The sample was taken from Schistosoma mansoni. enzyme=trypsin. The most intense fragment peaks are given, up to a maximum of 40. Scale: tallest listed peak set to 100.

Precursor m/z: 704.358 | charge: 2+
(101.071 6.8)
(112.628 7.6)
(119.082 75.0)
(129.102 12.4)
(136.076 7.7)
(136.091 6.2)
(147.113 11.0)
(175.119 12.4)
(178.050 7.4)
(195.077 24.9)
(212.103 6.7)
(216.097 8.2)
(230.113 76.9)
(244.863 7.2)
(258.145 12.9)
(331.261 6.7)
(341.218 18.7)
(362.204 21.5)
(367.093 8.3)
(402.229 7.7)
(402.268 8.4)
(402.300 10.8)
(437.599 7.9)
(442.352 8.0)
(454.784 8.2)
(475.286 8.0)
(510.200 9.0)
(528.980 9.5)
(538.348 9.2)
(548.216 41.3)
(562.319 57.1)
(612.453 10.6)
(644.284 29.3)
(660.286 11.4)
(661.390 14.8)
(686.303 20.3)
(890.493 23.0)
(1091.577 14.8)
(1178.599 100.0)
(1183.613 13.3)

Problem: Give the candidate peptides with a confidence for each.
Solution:
1. TQSSNTQVSLSQK | confident, 99%

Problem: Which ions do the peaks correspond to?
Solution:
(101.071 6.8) immonium Q
(112.628 7.6) none
(119.082 75.0) none
(129.102 12.4) y1-H2O
(136.076 7.7) none
(136.091 6.2) none
(147.113 11.0) y1
(175.119 12.4) none
(178.050 7.4) none
(195.077 24.9) none
(212.103 6.7) b2-H2O
(216.097 8.2) internal-QS
(230.113 76.9) b2
(244.863 7.2) none
(258.145 12.9) y2-NH3
(331.261 6.7) none
(341.218 18.7) none
(362.204 21.5) y3
(367.093 8.3) none
(402.229 7.7) none
(402.268 8.4) none
(402.300 10.8) none
(437.599 7.9) none
(442.352 8.0) none
(454.784 8.2) none
(475.286 8.0) y4
(510.200 9.0) none
(528.980 9.5) none
(538.348 9.2) none
(548.216 41.3) none
(562.319 57.1) y5
(612.453 10.6) none
(644.284 29.3) none
(660.286 11.4) none
(661.390 14.8) y6
(686.303 20.3) none
(890.493 23.0) y8
(1091.577 14.8) y10
(1178.599 100.0) y11
(1183.613 13.3) none

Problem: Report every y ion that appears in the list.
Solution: y1, y3, y4, y5, y6, y8, y10 and y11.

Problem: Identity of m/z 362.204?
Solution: The peak at m/z 362.204 is y3: the last 3 residues (SQK), charge 1+.